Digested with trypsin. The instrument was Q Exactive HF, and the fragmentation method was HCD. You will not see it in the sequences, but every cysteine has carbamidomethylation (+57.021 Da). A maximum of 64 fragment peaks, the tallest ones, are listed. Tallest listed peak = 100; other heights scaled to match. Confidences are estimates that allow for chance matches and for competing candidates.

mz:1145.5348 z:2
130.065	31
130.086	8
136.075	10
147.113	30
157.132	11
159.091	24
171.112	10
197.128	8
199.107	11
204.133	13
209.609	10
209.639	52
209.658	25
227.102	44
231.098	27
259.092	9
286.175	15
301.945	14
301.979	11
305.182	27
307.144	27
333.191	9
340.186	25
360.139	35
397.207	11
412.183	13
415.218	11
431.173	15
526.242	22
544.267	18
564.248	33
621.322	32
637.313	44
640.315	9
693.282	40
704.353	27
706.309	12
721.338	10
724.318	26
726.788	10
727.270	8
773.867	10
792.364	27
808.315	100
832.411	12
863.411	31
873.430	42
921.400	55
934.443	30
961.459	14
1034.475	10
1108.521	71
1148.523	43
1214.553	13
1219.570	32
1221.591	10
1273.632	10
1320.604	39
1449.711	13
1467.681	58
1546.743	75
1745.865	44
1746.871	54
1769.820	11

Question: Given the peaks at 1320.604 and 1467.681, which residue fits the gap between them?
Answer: Observed 147.077, residue mass 147.068, matched to phenylalanine (F).

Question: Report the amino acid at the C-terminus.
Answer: K = lysine.

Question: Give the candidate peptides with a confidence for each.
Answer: VASTYSDVFTANILN(deam)EEQCK (near certain)

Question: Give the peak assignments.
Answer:
m/z 130.086: y1-NH3
m/z 136.075: imm(Y)
m/z 147.113: y1
m/z 171.112: b2
m/z 307.144: y2
m/z 564.248: y4
m/z 693.282: y5
m/z 706.309: b7-H2O
m/z 724.318: b7
m/z 808.315: y6
m/z 921.400: y7
m/z 1034.475: y8
m/z 1148.523: y9
m/z 1219.570: y10
m/z 1320.604: y11
m/z 1467.681: y12

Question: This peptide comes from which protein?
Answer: Leucine aminopeptidase 1 (LAP1, P30184), residues 228 to 247 (other genes whose proteins hold it: 2).